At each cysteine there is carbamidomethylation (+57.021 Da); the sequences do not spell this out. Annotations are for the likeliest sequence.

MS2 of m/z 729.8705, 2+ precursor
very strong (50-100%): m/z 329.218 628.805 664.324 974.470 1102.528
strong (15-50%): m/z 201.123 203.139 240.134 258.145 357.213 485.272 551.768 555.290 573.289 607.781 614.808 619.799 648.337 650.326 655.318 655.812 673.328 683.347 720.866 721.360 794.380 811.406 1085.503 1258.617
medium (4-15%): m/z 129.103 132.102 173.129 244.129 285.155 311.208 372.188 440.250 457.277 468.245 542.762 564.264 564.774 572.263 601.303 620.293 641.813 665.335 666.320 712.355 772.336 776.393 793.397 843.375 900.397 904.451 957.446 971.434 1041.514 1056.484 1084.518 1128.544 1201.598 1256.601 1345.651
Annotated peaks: 132.10 y1 +L, 203.14 y2 +A, 555.29 y5 +HSQ, 683.35 y6 +Q, 811.41 y7 +Q, 974.47 y8 +Y, 1102.53 y9 +Q, 551.77 y9++, 1201.60 y10 +V, 601.30 y10++, 1258.62 y11 +G, 1345.65 y12 +S, 673.33 y12++, 201.12 b2 +LS, 258.15 b3 +G, 357.21 b4 +V, 485.27 b5 +Q, 648.34 b6 +Y, 776.39 b7 +Q, 904.45 b8 +Q, 1041.51 b9 +H, 1128.54 b10 +S, 564.77 b10++, 1256.60 b11 +Q, 628.81 b11++, 664.32 b12++ +A, 665.34 y6-H2O, 666.32 y6-NH3, 793.40 y7-H2O, 794.38 y7-NH3, 957.45 y8-NH3, 1084.52 y9-H2O, 1085.50 y9-NH3, 542.76 y9-H2O++, 240.13 b3-H2O, 468.25 b5-NH3, 619.80 b11-H2O++, 620.29 b11-NH3++, 655.32 b12-H2O++, 655.81 b12-NH3++, 173.13 a2, 329.22 a4, 457.28 a5, 720.87 parent-H2O++, 721.36 parent-NH3++, 244.13 internal SGV, 285.16 internal GVQ, 372.19 internal SGVQ
Possible peptides:
  LSGVQYQQHSQAL (prob. 0.99)
Chemical formula: C63H99N19O21
Error: +0.1 ppm
Matched intensity: 86%
Bonds covered: 12 of 12

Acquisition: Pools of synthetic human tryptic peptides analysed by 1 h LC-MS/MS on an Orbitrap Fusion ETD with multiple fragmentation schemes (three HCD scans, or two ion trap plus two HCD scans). Sample details: run type: standard. Fragmentation mode: HCD. These are synthetic peptides, not a digest.